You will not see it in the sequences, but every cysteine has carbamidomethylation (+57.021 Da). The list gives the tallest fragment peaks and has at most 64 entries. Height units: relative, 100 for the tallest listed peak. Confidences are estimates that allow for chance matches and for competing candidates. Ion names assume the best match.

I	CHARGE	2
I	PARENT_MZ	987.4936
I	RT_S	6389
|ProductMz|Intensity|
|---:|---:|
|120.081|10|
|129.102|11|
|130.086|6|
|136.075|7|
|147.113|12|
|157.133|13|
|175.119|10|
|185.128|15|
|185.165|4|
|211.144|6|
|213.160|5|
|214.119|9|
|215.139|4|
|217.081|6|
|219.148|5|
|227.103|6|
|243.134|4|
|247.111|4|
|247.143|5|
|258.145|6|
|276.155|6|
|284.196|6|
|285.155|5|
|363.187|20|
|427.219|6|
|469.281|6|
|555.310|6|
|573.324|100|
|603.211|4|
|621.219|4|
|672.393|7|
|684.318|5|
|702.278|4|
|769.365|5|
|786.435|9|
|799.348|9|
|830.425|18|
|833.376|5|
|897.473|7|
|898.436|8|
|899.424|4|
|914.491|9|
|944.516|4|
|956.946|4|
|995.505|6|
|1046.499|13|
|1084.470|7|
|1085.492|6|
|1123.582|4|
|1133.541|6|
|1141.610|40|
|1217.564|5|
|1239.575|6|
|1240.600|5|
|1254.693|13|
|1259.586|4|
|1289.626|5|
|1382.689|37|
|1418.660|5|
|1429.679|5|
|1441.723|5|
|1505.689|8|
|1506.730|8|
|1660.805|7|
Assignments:
147.113: y1
276.155: y2
363.187: y3
573.324: y5
672.393: y6
786.435: y7
914.491: y8
185.128: b2
284.196: b3
469.281: b5
129.102: y1-H2O
130.086: y1-NH3
258.145: y2-H2O
555.310: y5-H2O
897.473: y8-NH3
1441.723: y13-CH4SO
157.133: a2
185.165: int IV-CO
211.144: int PL
213.160: int IV
214.119: int VN
217.081: int SE
285.155: int VNA
427.219: int PLSE
Interpretation: AIVNASEM[+15.9949]DIQNVPLSEK (secure)
PTMs: oxidation on M8
Calculated monoisotopic mass: 1972.9776 Da
Error: -2.5 ppm
Matched intensity: 47%
Backbone bonds with an ion: 10 of 17
Protein's organism: Homo sapiens
Observed mass: 1972.973 Da

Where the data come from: Sample source (organism): Homo sapiens. The sample: run type: fraction series; strain: HEK293; material: cells; dose: 250 µg peptide; fraction: 02. Proteolytic enzyme: trypsin. Fragmentation method: HCD.